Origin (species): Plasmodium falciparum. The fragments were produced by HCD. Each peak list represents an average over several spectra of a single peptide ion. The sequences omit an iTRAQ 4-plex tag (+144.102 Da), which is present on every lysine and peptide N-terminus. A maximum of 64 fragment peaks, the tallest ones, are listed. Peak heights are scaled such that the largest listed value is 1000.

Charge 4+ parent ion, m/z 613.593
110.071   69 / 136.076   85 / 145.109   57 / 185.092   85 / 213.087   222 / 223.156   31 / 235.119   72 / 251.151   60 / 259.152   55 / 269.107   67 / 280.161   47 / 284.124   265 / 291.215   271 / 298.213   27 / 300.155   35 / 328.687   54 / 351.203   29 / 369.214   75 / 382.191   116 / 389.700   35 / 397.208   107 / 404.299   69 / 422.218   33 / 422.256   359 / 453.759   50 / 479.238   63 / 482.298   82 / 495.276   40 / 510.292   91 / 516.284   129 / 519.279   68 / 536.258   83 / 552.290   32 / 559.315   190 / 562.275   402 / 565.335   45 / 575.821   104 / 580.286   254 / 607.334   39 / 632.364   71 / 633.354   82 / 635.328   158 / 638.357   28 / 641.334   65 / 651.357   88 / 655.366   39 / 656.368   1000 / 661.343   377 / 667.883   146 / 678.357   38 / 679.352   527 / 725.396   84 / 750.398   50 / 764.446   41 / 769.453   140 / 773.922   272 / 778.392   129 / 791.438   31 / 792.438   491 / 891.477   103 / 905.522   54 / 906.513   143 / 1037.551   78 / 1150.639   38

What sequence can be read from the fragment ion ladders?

The precursor at m/z 613.593, charge 4+, has a neutral mass of 2450.343 Da.

The y series goes from the C-terminus, and its starting value is water plus a proton (19.018):
y1 291.215: +272.197 = K(+144.10)
y2 422.256: +131.041 = M
y3 559.315: +137.059 = H
y4 656.368: +97.053 = P
y5 769.453: +113.085 = L/I
y6 906.513: +137.060 = H
y7 1037.551: +131.038 = M
y8 1150.639: +113.088 = L/I
From the last y ion up to MH+: 1300.71 = an unread stretch

We read the b series from the N-terminus, starting from a proton (1.007):
b1 259.152: +258.145 = N with the terminal +144.10
b2 422.218: +163.066 = Y
b3 479.238: +57.020 = G
b4 580.286: +101.048 = T
b5 679.352: +99.066 = V
b6 792.438: +113.086 = L/I
b7 905.522: +113.084 = L/I

Joining the ladders at b 905.522 and y 1150.639: 396.20 = an unread stretch

These steps get as far as NYGTVLL[gap 396.20]LMHLPHMK, leaving the gaps open. L = Leu or Ile.

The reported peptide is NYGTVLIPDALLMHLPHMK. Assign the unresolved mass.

396.20: PDAL, 396.201 by calculation
Peptide mass: 2450.342 Da (calculated).

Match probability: 99%
Fragment matches: 110.07 immonium H, 136.08 immonium Y, 145.11 cleaved tag, 185.09 internal PD-CO, 213.09 internal PD, 223.16 internal HL-CO, 235.12 internal PH, 251.15 internal HL, 259.15 b_1, 269.11 internal MH, 280.16 y_3++, 284.12 internal PDA, 291.22 y_1, 298.21 internal ALL, 300.16 internal DAL, 328.69 y_4++, 382.19 internal LMH, 397.21 internal IPDA, 422.22 b_2, 422.26 y_2, 453.76 y_6++, 479.24 b_3, 495.28 internal LLMH, 510.29 internal PDALL, 516.28 y_12+++, 519.28 y_7++, 552.29 a_4, 559.32 y_3, 562.28 b_4-H2O, 575.82 y_8++, 580.29 b_4, 632.36 y_9++, 638.36 y_4-H2O, 641.33 internal PDALLM, 651.36 a_5, 656.37 y_4, 661.34 b_5-H2O, 667.88 y_10++, 679.35 b_5, 725.40 y_11++, 764.45 a_6, 769.45 y_5, 773.92 y_12++, 792.44 b_6, 905.52 b_7, 906.51 y_6, 1037.55 y_7, 1150.64 y_8